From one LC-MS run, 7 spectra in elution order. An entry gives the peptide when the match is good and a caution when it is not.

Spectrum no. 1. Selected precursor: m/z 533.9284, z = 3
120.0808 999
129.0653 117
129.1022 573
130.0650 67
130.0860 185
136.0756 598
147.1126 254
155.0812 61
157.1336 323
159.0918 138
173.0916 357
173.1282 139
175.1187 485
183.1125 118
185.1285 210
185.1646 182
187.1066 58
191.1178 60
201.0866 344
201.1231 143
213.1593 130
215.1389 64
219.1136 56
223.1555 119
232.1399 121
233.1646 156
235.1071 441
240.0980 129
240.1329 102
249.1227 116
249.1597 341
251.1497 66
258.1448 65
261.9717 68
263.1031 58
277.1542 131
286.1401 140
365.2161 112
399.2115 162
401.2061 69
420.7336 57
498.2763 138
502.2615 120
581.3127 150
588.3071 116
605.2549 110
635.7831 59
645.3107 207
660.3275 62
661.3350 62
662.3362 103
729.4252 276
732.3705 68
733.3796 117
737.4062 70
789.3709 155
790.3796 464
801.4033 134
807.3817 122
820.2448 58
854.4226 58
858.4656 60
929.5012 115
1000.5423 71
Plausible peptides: {"LAQQN(+0.98)GWGVM(+15.99)VSHR": "tentative, 55%"}
Interpreted peaks:
120.0808 999 n/a
129.0653 117 n/a
129.1022 573 n/a
130.0650 67 n/a
130.0860 185 n/a
136.0756 598 n/a
147.1126 254 n/a
155.0812 61 n/a
157.1336 323 a2+
159.0918 138 Imm-W
173.0916 357 n/a
173.1282 139 n/a
175.1187 485 y1+
183.1125 118 n/a
185.1285 210 b2+
185.1646 182 n/a
187.1066 58 n/a
191.1178 60 n/a
201.0866 344 n/a
201.1231 143 n/a
213.1593 130 n/a
215.1389 64 n/a
219.1136 56 n/a
223.1555 119 n/a
232.1399 121 n/a
233.1646 156 n/a
235.1071 441 n/a
240.0980 129 n/a
240.1329 102 n/a
249.1227 116 n/a
249.1597 341 n/a
251.1497 66 n/a
258.1448 65 n/a
261.9717 68 n/a
263.1031 58 n/a
277.1542 131 n/a
286.1401 140 n/a
365.2161 112 n/a
399.2115 162 y3+
401.2061 69 y7++
420.7336 57 n/a
498.2763 138 y4+
502.2615 120 n/a
581.3127 150 y5-CH4SO+
588.3071 116 n/a
605.2549 110 n/a
635.7831 59 y11-NH3++
645.3107 207 y5+
660.3275 62 n/a
661.3350 62 n/a
662.3362 103 n/a
729.4252 276 n/a
732.3705 68 n/a
733.3796 117 n/a
737.4062 70 y7-CH4SO+
789.3709 155 n/a
790.3796 464 n/a
801.4033 134 y7+
807.3817 122 n/a
820.2448 58 n/a
854.4226 58 n/a
858.4656 60 n/a
929.5012 115 n/a
1000.5423 71 n/a

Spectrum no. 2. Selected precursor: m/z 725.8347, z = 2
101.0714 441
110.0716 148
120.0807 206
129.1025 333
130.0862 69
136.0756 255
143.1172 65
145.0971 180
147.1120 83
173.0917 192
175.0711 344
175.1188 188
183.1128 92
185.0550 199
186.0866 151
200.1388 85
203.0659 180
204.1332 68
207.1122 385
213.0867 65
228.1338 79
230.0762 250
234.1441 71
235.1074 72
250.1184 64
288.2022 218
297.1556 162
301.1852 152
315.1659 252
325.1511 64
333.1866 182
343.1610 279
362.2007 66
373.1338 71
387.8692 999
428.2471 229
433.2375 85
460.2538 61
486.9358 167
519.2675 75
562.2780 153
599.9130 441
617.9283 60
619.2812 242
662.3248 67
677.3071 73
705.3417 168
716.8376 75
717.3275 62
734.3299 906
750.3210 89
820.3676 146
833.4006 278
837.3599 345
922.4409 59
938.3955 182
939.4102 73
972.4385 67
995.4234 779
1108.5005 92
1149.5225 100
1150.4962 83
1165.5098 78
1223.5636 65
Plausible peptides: {"LN(+0.98)GGLGTSMGC(+57.02)TGPK": "good, 90%"}
Calculated mass: 1449.6592 Da
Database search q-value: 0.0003
Stretches of unproven order: L1-G3, G10-T12, G13-P14
Interpreted peaks:
101.0714 441 n/a
110.0716 148 n/a
120.0807 206 n/a
129.1025 333 y1-H2O+
130.0862 69 y1-NH3+
136.0756 255 n/a
143.1172 65 n/a
145.0971 180 n/a
147.1120 83 y1+
173.0917 192 n/a
175.0711 344 n/a
175.1188 188 n/a
183.1128 92 n/a
185.0550 199 n/a
186.0866 151 n/a
200.1388 85 n/a
203.0659 180 n/a
204.1332 68 n/a
207.1122 385 n/a
213.0867 65 n/a
228.1338 79 internal GGL
230.0762 250 internal N(+0.98)GG
234.1441 71 n/a
235.1074 72 n/a
250.1184 64 n/a
288.2022 218 n/a
297.1556 162 n/a
301.1852 152 y3+
315.1659 252 a4+
325.1511 64 b4-H2O+
333.1866 182 n/a
343.1610 279 b4+
362.2007 66 n/a
373.1338 71 n/a
387.8692 999 n/a
428.2471 229 n/a
433.2375 85 n/a
460.2538 61 n/a
486.9358 167 n/a
519.2675 75 n/a
562.2780 153 n/a
599.9130 441 n/a
617.9283 60 n/a
619.2812 242 y6+
662.3248 67 n/a
677.3071 73 n/a
705.3417 168 n/a
716.8376 75 parent-H2O++
717.3275 62 parent-NH3++
734.3299 906 n/a
750.3210 89 y7+
820.3676 146 n/a
833.4006 278 n/a
837.3599 345 y8+
922.4409 59 n/a
938.3955 182 y9+
939.4102 73 n/a
972.4385 67 n/a
995.4234 779 y10+
1108.5005 92 y11+
1149.5225 100 n/a
1150.4962 83 b12+
1165.5098 78 y12+
1223.5636 65 n/a

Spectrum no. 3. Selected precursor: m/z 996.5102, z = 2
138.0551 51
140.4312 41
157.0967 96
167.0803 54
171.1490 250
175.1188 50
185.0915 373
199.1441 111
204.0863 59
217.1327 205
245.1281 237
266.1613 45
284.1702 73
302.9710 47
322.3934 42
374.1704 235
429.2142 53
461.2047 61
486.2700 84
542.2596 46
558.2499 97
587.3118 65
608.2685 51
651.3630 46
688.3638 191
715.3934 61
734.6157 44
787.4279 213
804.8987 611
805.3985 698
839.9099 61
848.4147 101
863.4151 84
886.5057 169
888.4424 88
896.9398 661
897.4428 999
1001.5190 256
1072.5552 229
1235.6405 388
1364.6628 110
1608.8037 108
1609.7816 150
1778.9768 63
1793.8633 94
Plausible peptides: {"VVPSPFEYADVVTTTTHK as its M+1 isotope": "firm, 99%"}
Calculated mass: 1990.0048 Da
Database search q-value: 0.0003
Stretches of unproven order: P5-F6, H17-K18
Interpreted peaks:
138.0551 51 n/a
140.4312 41 n/a
157.0967 96 internal PS-CO
167.0803 54 internal PS-H2O
171.1490 250 a2+
175.1188 50 n/a
185.0915 373 internal PS
199.1441 111 b2+
204.0863 59 n/a
217.1327 205 internal PF-CO
245.1281 237 internal PF
266.1613 45 y2-H2O+
284.1702 73 y2+
302.9710 47 n/a
322.3934 42 n/a
374.1704 235 internal PFE
429.2142 53 internal PSPF
461.2047 61 internal SPFE
486.2700 84 y4+
542.2596 46 n/a
558.2499 97 n/a
587.3118 65 y5+
608.2685 51 internal PFEYA
651.3630 46 n/a
688.3638 191 y6+
715.3934 61 n/a
734.6157 44 n/a
787.4279 213 y7+
804.8987 611 y14++
805.3985 698 y14++ isotope
839.9099 61 y15-NH3++
848.4147 101 y15++
863.4151 84 n/a
886.5057 169 y8+
888.4424 88 y16-NH3++
896.9398 661 y16++
897.4428 999 y16++ isotope
1001.5190 256 y9+
1072.5552 229 y10+
1235.6405 388 y11+
1364.6628 110 y12+
1608.8037 108 y14+
1609.7816 150 n/a
1778.9768 63 n/a
1793.8633 94 n/a

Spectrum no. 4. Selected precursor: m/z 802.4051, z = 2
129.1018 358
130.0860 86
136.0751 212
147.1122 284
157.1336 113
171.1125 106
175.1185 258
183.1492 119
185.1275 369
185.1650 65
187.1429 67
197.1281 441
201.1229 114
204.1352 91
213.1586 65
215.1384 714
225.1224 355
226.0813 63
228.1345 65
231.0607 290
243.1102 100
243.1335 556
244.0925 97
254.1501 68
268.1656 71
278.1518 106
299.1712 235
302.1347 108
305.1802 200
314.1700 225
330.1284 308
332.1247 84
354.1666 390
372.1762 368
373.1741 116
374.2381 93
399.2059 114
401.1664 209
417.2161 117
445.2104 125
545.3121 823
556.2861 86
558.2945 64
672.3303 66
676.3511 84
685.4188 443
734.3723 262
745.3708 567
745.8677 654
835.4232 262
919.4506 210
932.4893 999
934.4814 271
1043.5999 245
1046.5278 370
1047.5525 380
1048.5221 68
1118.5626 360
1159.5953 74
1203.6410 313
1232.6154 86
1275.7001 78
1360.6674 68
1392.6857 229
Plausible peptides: {"N(+0.98)DVAC(+57.02)GSTIGPILSAK": "good, 90%"}
Calculated mass: 1602.7923 Da
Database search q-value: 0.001
Stretches of unproven order: N1-D2, G6-I9, G10-L13, S14-A15
Interpreted peaks:
129.1018 358 y1-H2O+
130.0860 86 y1-NH3+
136.0751 212 n/a
147.1122 284 y1+
157.1336 113 n/a
171.1125 106 n/a
175.1185 258 n/a
183.1492 119 n/a
185.1275 369 n/a
185.1650 65 n/a
187.1429 67 n/a
197.1281 441 n/a
201.1229 114 y2-NH3+
204.1352 91 n/a
213.1586 65 n/a
215.1384 714 n/a
225.1224 355 n/a
226.0813 63 n/a
228.1345 65 n/a
231.0607 290 b2+
243.1102 100 n/a
243.1335 556 n/a
244.0925 97 n/a
254.1501 68 n/a
268.1656 71 n/a
278.1518 106 n/a
299.1712 235 n/a
302.1347 108 a3+
305.1802 200 y3+
314.1700 225 n/a
330.1284 308 b3+
332.1247 84 n/a
354.1666 390 n/a
372.1762 368 n/a
373.1741 116 n/a
374.2381 93 n/a
399.2059 114 n/a
401.1664 209 b4+
417.2161 117 n/a
445.2104 125 n/a
545.3121 823 n/a
556.2861 86 n/a
558.2945 64 n/a
672.3303 66 n/a
676.3511 84 n/a
685.4188 443 y7+
734.3723 262 n/a
745.3708 567 n/a
745.8677 654 n/a
835.4232 262 n/a
919.4506 210 n/a
932.4893 999 n/a
934.4814 271 n/a
1043.5999 245 y11+
1046.5278 370 n/a
1047.5525 380 n/a
1048.5221 68 n/a
1118.5626 360 n/a
1159.5953 74 n/a
1203.6410 313 y12+
1232.6154 86 n/a
1275.7001 78 n/a
1360.6674 68 n/a
1392.6857 229 n/a

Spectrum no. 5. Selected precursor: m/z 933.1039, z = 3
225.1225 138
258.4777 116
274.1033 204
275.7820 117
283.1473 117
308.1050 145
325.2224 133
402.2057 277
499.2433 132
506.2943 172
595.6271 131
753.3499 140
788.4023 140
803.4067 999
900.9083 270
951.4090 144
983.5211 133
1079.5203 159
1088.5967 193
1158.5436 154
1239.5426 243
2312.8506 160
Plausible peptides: {"AYHEQLTVSEITNAC(+57.02)FEPANQM(+15.99)VK as its M+1 isotope": "tentative, 60%"}
Interpreted peaks:
225.1225 138 n/a
258.4777 116 n/a
274.1033 204 n/a
275.7820 117 n/a
283.1473 117 n/a
308.1050 145 internal C(+57.02)F
325.2224 133 n/a
402.2057 277 y7++
499.2433 132 n/a
506.2943 172 n/a
595.6271 131 n/a
753.3499 140 n/a
788.4023 140 n/a
803.4067 999 y7+
900.9083 270 n/a
951.4090 144 n/a
983.5211 133 n/a
1079.5203 159 y9+
1088.5967 193 n/a
1158.5436 154 b10+
1239.5426 243 y10+
2312.8506 160 n/a

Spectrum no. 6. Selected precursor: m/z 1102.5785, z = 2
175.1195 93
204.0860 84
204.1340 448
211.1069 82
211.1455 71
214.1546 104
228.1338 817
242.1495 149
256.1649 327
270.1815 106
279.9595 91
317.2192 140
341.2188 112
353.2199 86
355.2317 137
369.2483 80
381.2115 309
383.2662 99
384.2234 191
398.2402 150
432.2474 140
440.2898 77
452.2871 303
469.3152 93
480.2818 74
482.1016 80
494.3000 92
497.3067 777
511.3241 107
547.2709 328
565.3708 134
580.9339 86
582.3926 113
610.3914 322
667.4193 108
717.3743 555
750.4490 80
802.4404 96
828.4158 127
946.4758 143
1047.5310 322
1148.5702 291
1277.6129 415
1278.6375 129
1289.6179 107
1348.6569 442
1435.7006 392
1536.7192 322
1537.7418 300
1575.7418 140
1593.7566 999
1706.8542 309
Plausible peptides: {"GVVQLLGTSAETTTQGLDDLGK as its M+1 isotope": "firm, 99%"}
Calculated mass: 2202.1380 Da
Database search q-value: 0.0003
Stretches of unproven order: G1-V3, T14-Q15, G16-L17, G21-K22
Interpreted peaks:
175.1195 93 n/a
204.0860 84 n/a
204.1340 448 y2+
211.1069 82 n/a
211.1455 71 n/a
214.1546 104 internal QL-CO
228.1338 817 internal VQ
242.1495 149 internal QL
256.1649 327 b3+
270.1815 106 n/a
279.9595 91 n/a
317.2192 140 y3+
341.2188 112 internal VQL
353.2199 86 n/a
355.2317 137 internal QLL
369.2483 80 n/a
381.2115 309 n/a
383.2662 99 n/a
384.2234 191 b4+
398.2402 150 n/a
432.2474 140 y4+
440.2898 77 n/a
452.2871 303 n/a
469.3152 93 a5+
480.2818 74 b5-NH3+
482.1016 80 n/a
494.3000 92 n/a
497.3067 777 b5+
511.3241 107 n/a
547.2709 328 y5+
565.3708 134 n/a
580.9339 86 n/a
582.3926 113 a6+
610.3914 322 b6+
667.4193 108 b7+
717.3743 555 y7+
750.4490 80 b8-H2O+
802.4404 96 n/a
828.4158 127 y8-NH3+
946.4758 143 y9+
1047.5310 322 y10+
1148.5702 291 y11+
1277.6129 415 y12+
1278.6375 129 n/a
1289.6179 107 n/a
1348.6569 442 y13+
1435.7006 392 y14+
1536.7192 322 y15+
1537.7418 300 n/a
1575.7418 140 y16-H2O+
1593.7566 999 y16+
1706.8542 309 y17+

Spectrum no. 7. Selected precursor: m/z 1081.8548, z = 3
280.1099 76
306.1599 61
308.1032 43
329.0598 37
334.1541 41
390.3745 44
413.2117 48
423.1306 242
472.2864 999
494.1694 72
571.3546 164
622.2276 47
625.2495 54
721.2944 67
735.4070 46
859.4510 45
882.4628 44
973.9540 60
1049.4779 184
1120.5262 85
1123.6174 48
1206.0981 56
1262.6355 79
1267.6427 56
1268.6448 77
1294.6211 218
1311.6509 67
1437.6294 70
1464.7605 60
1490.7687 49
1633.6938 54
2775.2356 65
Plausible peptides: {"C(+57.02)FDAQVIVLNHPGQINPGYAPVLDC(+57.02)HTAH": "good, 90%"}
Calculated mass: 3242.5390 Da
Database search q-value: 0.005
Specificity: one end was not made by the enzyme
Stretches of unproven order: C1-F2, I7-H11, P12-N16, P17-Y19, P21-D24, C25-H29
Interpreted peaks:
280.1099 76 a2+
306.1599 61 n/a
308.1032 43 b2+
329.0598 37 n/a
334.1541 41 n/a
390.3745 44 n/a
413.2117 48 internal GQIN
423.1306 242 b3+
472.2864 999 n/a
494.1694 72 b4+
571.3546 164 n/a
622.2276 47 b5+
625.2495 54 y5+
721.2944 67 b6+
735.4070 46 n/a
859.4510 45 n/a
882.4628 44 n/a
973.9540 60 y18++
1049.4779 184 y9+
1120.5262 85 y10+
1123.6174 48 n/a
1206.0981 56 n/a
1262.6355 79 n/a
1267.6427 56 n/a
1268.6448 77 n/a
1294.6211 218 n/a
1311.6509 67 y24++
1437.6294 70 y13+
1464.7605 60 n/a
1490.7687 49 n/a
1633.6938 54 n/a
2775.2356 65 n/a

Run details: Biological source: Trichoplax sp. H2. Conditions of this sample: material: whole animals. Peptides were generated by digestion with trypsin. Measured on Q Exactive (HCD).